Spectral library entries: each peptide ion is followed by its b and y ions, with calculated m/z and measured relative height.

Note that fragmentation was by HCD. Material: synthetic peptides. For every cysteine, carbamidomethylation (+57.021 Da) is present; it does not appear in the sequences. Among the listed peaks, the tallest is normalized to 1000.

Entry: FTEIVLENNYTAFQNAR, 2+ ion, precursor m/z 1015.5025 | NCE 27
175.119 = 120 = y1
246.156 = 112 = y2
249.123 = 181 = b2
360.199 = 245 = y3
378.166 = 821 = b3
488.258 = 329 = y4
491.250 = 706 = b4
590.318 = 373 = b5
635.326 = 399 = y5
703.403 = 104 = b6
706.363 = 365 = y6
807.411 = 465 = y7
970.474 = 356 = y8
1084.517 = 301 = y9
1198.560 = 885 = y10
1327.603 = 974 = y11
1440.687 = 1000 = y12
1539.755 = 393 = y13

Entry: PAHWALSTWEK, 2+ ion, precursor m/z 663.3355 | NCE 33
147.113 = 1000 = y1
169.097 = 808 = b2
276.155 = 353 = y2
306.156 = 772 = b3
462.235 = 330 = y3
492.235 = 190 = b4
563.273 = 455 = b5
563.282 = 455 = y4
579.291 = 981 = y9++
614.809 = 232 = y10++
650.314 = 418 = y5
676.357 = 273 = b6
763.389 = 475 = b7
763.398 = 475 = y6
834.436 = 781 = y7
1020.515 = 620 = y8
1050.516 = 188 = b9

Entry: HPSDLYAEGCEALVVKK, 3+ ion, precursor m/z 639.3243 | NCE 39
147.113 = 683 = y1
235.119 = 1000 = b2
275.208 = 528 = y2
374.276 = 330 = y3
437.178 = 250 = b4
473.345 = 215 = y4
473.773 = 33 = y8++
550.262 = 742 = b5
586.429 = 160 = y5
657.466 = 261 = y6
713.325 = 553 = b6
784.362 = 401 = b7
786.508 = 121 = y7
913.405 = 69 = b8
946.539 = 71 = y8
970.427 = 94 = b9
1003.560 = 201 = y9
1203.640 = 71 = y11

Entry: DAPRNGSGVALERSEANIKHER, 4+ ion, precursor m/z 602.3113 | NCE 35
175.119 = 539 = y1
187.071 = 129 = b2
221.114 = 215 = y3++
228.138 = 11 = y5+++
285.161 = 121 = y4++
304.162 = 168 = y2
306.148 = 9 = b6++
341.703 = 92 = y5++
378.175 = 32 = b8++
398.725 = 41 = y6++
413.890 = 32 = y10+++
427.709 = 38 = b9++
434.243 = 109 = y7++
440.225 = 31 = b4
441.220 = 1000 = y3
463.228 = 39 = b10++
494.599 = 18 = y12+++
498.765 = 8 = y8++
518.278 = 116 = y13+++
542.281 = 36 = y9++
551.301 = 42 = y14+++
554.268 = 24 = b5
569.315 = 633 = y4
575.615 = 8 = b17+++
584.291 = 20 = b12++
599.318 = 23 = y16+++
611.290 = 33 = b6
613.310 = 11 = b18+++
618.326 = 24 = y17+++
620.331 = 43 = y10++
656.340 = 25 = y18+++
662.342 = 26 = b13++
682.399 = 73 = y5
684.853 = 90 = y11++
698.322 = 32 = b7
705.858 = 13 = b14++
708.374 = 15 = y19+++
740.725 = 401 = y20+++
741.395 = 472 = y12++
744.709 = 48 = b21+++
755.343 = 309 = b8
764.404 = 16 = y21+++
770.379 = 184 = b15++
776.913 = 427 = y13++
796.442 = 33 = y6
805.898 = 260 = b16++
826.447 = 80 = y14++
854.411 = 124 = b9
854.958 = 67 = y15++
862.919 = 474 = b17++
867.480 = 21 = y7
919.461 = 77 = b18++
925.449 = 41 = b10
926.985 = 20 = y17++
983.509 = 51 = b19++
984.006 = 56 = y18++

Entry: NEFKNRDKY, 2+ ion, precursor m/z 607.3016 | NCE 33
182.081 = 256 = y1
244.093 = 743 = b2
310.176 = 241 = y2
391.161 = 281 = b3
412.225 = 119 = y6++
425.203 = 37 = y3
452.717 = 93 = b7++
485.759 = 811 = y7++
516.765 = 642 = b8++
550.280 = 236 = y8++
581.304 = 177 = y4
695.347 = 764 = y5
823.442 = 888 = y6
904.427 = 266 = b7
970.510 = 1000 = y7
1032.522 = 54 = b8
1099.553 = 42 = y8

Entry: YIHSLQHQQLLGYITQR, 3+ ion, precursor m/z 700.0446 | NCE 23
277.155 = 67 = b2
404.225 = 53 = y3
414.214 = 246 = b3
504.257 = 94 = b8++
517.309 = 60 = y4
568.286 = 585 = b9++
624.828 = 1000 = b10++
680.373 = 117 = y5
681.370 = 921 = b11++
709.881 = 205 = b12++
737.394 = 759 = y6
799.444 = 212 = y13++
842.960 = 531 = y14++
850.478 = 460 = y7
911.490 = 805 = y15++
963.562 = 119 = y8
1091.621 = 66 = y9